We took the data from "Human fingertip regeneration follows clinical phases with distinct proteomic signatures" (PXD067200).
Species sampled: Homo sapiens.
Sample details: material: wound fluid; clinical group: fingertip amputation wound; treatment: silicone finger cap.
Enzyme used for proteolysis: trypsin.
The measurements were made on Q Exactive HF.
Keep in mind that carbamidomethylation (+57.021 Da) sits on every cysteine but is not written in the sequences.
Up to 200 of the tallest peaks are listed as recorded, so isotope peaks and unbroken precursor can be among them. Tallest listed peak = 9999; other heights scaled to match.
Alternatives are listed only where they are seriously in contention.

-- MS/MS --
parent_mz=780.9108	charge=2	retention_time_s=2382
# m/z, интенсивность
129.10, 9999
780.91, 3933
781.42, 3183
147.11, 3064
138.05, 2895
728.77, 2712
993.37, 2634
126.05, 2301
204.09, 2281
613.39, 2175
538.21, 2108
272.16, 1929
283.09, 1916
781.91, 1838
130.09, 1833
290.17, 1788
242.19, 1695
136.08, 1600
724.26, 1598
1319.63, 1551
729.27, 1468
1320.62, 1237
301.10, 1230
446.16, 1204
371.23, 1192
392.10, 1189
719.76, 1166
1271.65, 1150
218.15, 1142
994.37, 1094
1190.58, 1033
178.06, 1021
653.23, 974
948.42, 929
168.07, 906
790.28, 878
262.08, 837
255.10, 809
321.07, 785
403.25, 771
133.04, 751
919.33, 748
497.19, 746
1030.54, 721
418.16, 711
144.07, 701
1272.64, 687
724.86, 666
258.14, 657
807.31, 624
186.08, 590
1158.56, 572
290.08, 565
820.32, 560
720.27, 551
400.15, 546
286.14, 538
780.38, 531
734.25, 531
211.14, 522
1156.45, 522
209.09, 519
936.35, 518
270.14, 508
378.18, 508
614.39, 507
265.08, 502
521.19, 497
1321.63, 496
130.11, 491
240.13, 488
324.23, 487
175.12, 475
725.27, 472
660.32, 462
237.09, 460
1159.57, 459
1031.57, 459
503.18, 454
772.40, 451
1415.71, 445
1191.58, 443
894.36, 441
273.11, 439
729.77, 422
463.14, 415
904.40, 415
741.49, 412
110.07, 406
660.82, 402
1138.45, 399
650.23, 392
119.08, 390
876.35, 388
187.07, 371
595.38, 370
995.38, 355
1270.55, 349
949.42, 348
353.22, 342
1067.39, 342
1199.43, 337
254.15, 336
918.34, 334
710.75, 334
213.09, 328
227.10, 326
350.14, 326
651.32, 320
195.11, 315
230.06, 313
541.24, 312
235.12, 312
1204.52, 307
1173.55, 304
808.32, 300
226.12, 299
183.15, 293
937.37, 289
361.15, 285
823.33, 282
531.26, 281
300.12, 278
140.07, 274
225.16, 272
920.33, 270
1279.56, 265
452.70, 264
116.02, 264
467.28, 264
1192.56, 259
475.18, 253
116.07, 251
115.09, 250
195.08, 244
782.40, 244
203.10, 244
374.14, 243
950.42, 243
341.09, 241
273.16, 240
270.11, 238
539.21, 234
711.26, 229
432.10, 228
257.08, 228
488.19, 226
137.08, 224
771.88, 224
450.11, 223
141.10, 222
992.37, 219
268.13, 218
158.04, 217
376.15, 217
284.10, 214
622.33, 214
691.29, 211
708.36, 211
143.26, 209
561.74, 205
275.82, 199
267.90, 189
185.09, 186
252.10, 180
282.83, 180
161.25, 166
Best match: LKECCEKPLLE[Methyl]K
Assignment confidence: 0.90
Next best: n/a
Mods: methylation on E11
Monoisotopic mass: 1559.8051 Da
Backbone bonds with an ion: 9 of 11
Measured neutral mass: 1559.807 Da
Matched peaks:
y1-H2O+: 129.10
parent++: 780.91
y1+: 147.11
y5+: 613.39
y2-H2O+: 272.16
y1-NH3+: 130.09
y2+: 290.17
b2+: 242.19
y10+: 1319.63
b3+: 371.23
b10+: 1271.65
y9+: 1190.58
b7+: 948.42
y3+: 403.25
immonium C(cam): 133.04
b9+: 1158.56
b6+: 820.32
y1-H2O+ iso1: 130.11
int. PLL: 324.23
y10++: 660.32
b9+ iso1: 1159.57
parent-NH3++: 772.40
y9+ iso1: 1191.58
y6+: 741.49
y10++ iso1: 660.82
y5-H2O+: 595.38
b7+ iso1: 949.42
b3-H2O+: 353.22
y10-H2O++: 651.32
y9-NH3+: 1173.55
b4+: 531.26
b2-NH3+: 225.16
int. PLLE[Methyl]: 467.28
b7+ iso2: 950.42
y2-H2O+ iso1: 273.16
int. ECC: 450.11
b5+: 691.29